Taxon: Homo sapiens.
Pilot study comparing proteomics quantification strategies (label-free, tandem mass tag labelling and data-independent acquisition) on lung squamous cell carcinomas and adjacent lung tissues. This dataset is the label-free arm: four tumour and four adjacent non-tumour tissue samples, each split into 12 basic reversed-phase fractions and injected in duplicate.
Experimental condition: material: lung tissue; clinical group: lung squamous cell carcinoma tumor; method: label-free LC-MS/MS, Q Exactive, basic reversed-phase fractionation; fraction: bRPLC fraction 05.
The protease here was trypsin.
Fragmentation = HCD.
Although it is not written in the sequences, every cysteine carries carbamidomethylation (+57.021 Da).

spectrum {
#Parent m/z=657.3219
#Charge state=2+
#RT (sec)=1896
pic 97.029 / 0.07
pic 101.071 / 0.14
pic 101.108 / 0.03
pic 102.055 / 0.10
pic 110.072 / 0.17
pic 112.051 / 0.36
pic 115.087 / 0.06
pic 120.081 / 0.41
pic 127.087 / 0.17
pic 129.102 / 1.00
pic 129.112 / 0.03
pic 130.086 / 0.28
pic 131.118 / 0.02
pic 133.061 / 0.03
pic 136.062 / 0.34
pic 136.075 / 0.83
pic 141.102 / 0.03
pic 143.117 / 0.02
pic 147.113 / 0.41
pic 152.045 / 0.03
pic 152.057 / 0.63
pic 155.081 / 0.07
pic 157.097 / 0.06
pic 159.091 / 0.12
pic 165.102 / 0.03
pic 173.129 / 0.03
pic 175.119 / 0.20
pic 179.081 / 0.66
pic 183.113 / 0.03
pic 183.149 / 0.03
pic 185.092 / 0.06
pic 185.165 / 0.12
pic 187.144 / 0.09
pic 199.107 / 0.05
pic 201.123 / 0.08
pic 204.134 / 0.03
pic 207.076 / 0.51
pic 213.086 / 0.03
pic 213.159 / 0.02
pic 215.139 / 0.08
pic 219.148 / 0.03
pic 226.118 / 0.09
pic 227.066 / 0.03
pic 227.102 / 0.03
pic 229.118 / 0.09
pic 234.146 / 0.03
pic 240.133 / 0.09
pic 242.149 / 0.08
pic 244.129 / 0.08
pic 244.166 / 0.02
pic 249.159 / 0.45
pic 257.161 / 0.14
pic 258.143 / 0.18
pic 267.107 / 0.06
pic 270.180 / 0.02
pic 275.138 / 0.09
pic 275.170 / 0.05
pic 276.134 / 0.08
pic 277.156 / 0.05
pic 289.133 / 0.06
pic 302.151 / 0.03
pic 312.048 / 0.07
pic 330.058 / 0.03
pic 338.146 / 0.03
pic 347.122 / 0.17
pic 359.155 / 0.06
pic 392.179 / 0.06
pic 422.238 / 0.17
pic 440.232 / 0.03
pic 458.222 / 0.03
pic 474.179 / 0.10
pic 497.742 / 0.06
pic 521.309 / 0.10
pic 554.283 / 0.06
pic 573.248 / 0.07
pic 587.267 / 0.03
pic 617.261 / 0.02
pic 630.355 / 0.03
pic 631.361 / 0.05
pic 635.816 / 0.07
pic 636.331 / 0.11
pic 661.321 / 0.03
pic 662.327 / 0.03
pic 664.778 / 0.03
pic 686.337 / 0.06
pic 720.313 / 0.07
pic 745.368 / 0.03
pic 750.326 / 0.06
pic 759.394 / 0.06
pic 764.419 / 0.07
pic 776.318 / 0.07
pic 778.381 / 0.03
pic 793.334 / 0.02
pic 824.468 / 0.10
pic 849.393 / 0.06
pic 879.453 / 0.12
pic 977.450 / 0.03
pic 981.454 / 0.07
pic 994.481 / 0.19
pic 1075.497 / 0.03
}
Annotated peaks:
mz,ion
129.10,y1-H2O
136.08,imm. Y
179.08,a1
207.08,b1
147.11,y1
120.08,imm. F
130.09,y1-NH3
994.48,y8
258.14,y2-NH3
422.24,y3
257.16,y2-H2O
101.07,imm. Q
879.45,y7
636.33,y5
474.18,internal DDKD
521.31,y4
776.32,b6-NH3
764.42,y6
554.28,y9^2
359.16,internal DDK
497.74,y8^2
275.17,y2
977.45,y8-NH3
440.23,y7^2
458.22,internal DKDV
101.11,imm. K
302.15,b2-H2O
793.33,b6
Hits:
* [+43.0058]-YIDDKDVFQK, confident, 99%
Formula: C59H88N14O20; Theoretical neutral mass: 1312.6299 Da; Mass error: -0.5 ppm; From protein: Cullin-2 (CUL2, Q13617); Location: 424-433